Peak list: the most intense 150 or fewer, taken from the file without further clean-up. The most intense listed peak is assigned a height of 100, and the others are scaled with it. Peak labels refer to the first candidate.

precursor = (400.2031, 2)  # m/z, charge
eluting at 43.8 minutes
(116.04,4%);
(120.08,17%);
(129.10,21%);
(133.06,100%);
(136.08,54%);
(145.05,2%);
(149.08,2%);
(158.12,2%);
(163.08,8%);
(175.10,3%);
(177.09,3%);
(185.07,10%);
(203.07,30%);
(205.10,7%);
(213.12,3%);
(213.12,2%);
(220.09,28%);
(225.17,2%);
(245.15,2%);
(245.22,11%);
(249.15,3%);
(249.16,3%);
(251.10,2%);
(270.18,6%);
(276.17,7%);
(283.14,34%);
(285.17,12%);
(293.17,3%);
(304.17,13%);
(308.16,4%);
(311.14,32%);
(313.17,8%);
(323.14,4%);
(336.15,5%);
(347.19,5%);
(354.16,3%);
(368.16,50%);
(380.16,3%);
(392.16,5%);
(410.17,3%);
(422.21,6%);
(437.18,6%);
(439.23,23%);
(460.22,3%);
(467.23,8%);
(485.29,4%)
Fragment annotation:
| m/z | ion |
|---|---|
| 133.06 | y1 +N |
| 220.09 | y2 +S |
| 311.14 | b2 +YF |
| 368.16 | b3 +G |
| 467.23 | b4 +V |
| 283.14 | a2 |
| 439.23 | a4 |
| 205.10 | int. FG |
| 304.17 | int. FGV |
| 120.08 | Imm-F |
| 136.08 | Imm-Y |
Proposed sequence: YFGVLSN (confidence 90%)
Chemical formula: C38H54N8O11 | Precursor mass error: +0.6 ppm | Intensity explained: 65% | Bonds covered: 5 of 6 | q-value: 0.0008 | Neutral mass: 798.392 Da | Order not shown by the fragments: Y1-F2

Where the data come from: Digest: trypsin.